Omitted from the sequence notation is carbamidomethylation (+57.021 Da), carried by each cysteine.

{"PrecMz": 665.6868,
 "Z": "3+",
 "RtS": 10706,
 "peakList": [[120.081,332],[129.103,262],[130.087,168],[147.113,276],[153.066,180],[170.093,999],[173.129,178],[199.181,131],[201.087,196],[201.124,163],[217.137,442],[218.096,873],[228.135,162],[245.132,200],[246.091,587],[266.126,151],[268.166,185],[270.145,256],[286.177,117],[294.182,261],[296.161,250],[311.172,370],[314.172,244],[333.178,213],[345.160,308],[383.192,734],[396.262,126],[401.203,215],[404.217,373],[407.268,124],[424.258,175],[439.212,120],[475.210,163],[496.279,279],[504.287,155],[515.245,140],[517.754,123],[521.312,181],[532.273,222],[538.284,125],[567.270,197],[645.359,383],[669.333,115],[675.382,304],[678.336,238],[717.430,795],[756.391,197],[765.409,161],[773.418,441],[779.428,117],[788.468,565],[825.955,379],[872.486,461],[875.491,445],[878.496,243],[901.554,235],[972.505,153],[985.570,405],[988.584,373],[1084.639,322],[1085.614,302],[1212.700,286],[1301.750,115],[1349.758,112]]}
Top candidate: NMVGMLHQVLVQLQAGEK - 0.99
Modified residues: none
Monoisotopic mass: 1994.0441 Da
Error: -2.8 ppm
Explained intensity: 40%
Bonds covered: 13 of 17
From protein: Tetratricopeptide repeat protein 28 (TTC28, Q96AY4)
Precursor neutral mass: 1994.039 Da
Stretches of unproven order: N1-M2, G4-L6, G16-E17
Ion assignments: [(129.103, "y1-H2O"), (130.087, "y1-NH3"), (147.113, "y1"), (218.096, "a2"), (246.091, "b2"), (333.178, "y3"), (345.160, "b3"), (404.217, "y4"), (439.212, "internal GMLH"), (515.245, "y5-NH3"), (532.273, "y5"), (645.359, "y6"), (675.382, "y12(2+)"), (756.391, "y7-NH3"), (773.418, "y7"), (825.955, "y15(2+)"), (872.486, "y8"), (875.491, "y16(2+)"), (985.570, "y9"), (1084.639, "y10"), (1212.700, "y11"), (1349.758, "y12")]

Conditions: The sample analysed here came from Homo sapiens. Conditions of this sample: run type: fraction series; strain: HEK293; material: cells; dose: 250 µg peptide; fraction: 05. Digestion enzyme: trypsin. Fragmentation: HCD.